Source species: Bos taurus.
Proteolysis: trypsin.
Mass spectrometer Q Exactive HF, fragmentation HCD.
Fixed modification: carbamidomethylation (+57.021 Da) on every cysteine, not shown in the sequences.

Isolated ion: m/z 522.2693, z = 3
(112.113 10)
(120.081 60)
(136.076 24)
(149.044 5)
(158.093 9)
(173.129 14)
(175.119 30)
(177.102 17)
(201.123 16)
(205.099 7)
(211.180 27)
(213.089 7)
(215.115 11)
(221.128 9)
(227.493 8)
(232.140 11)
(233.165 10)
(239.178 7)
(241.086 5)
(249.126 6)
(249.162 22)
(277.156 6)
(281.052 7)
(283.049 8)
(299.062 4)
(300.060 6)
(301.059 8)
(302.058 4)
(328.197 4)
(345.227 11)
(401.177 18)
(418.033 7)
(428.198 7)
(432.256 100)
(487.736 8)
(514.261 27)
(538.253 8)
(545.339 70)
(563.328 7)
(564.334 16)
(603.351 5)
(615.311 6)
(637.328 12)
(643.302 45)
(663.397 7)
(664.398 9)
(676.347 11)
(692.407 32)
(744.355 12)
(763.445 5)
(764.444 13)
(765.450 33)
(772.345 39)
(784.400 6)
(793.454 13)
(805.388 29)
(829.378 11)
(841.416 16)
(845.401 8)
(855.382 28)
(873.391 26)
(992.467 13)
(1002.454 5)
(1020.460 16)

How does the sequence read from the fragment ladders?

A precursor at m/z 522.2693 with charge 3+ means a neutral mass of 1563.786 Da.

For the y series, read from the C-terminus and start from water plus a proton (19.018):
y1 175.119: +156.101 = R
y2 232.140: +57.021 = G
y3 345.227: +113.087 = L/I
y4 432.256: +87.029 = S
y5 545.339: +113.083 = L/I
y6 692.407: +147.068 = F
y7 793.454: +101.047 = T
Final y -> MH+: 771.34 = a stretch that the mass alone does not identify

The b-ion series, read from the N-terminus, with a start of 1.007 (one proton):
b ion 401.177: +400.170 = a stretch that the mass alone does not identify
b ion 514.261: +113.084 = L/I
b ion 643.302: +129.041 = E
b ion 772.345: +129.043 = E
b ion 873.391: +101.046 = T
b ion 1020.460: +147.069 = F

What the steps support is {400.170}LEETFLSLGR; they leave the rest open. Each L may be isoleucine.

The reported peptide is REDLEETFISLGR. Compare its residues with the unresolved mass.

400.170 = RED (calculated 400.171)
The whole peptide comes to 1563.789 Da, against 1563.786 measured.

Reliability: 99%
Ions assigned: 432.256: y4, 545.339: y5, 120.081: imm F, 643.302: b5, 772.345: b6, 692.407: y6, 175.119: y1, 855.382: b7-18, 514.261: b4, 873.391: b7, 401.177: b3, 1020.460: b8, 201.123: int(IS), 173.129: int(IS-28), 992.467: a8, 793.454: y7, 744.355: a6, 215.115: y2-17, 345.227: y3, 232.140: y2, 158.093: y1-17, 845.401: a7, 428.198: b7-18^2, 615.311: a5, 1002.454: b8-18, 328.197: y3-17